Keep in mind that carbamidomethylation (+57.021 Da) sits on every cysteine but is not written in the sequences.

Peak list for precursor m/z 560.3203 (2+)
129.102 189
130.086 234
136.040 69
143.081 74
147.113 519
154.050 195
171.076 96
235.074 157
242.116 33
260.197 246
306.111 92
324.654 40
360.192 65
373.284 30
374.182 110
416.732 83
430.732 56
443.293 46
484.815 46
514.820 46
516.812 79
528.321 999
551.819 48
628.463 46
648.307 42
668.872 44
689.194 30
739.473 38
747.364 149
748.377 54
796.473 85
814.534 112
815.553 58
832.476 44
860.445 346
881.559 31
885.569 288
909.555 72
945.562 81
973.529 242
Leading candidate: SM[Oxidation]AWRVLLK, confident, 99%
Mods: oxidation on M2
Intensity explained: 77%
Species: Homo sapiens
Measured neutral mass: 1118.626 Da
Order taken from the database: none
Identified fragments:
* 528.321 = precursor-CH4SO^2
* 147.113 = y1
* 860.445 = b7
* 885.569 = y7
* 260.197 = y2
* 973.529 = b8
* 130.086 = y1-NH3
* 129.102 = y1-H2O
* 235.074 = b2
* 747.364 = b6
* 814.534 = y6
* 374.182 = b6^2
* 171.076 = b2-CH4SO
* 306.111 = b3
* 516.812 = y8^2
* 430.732 = b7^2
* 443.293 = y7^2
* 628.463 = y5
* 324.654 = b5^2
* 242.116 = b3-CH4SO
* 373.284 = y3

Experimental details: The sample analysed here came from Homo sapiens. The enzyme used for digestion was trypsin. For these spectra the fragmentation method was HCD.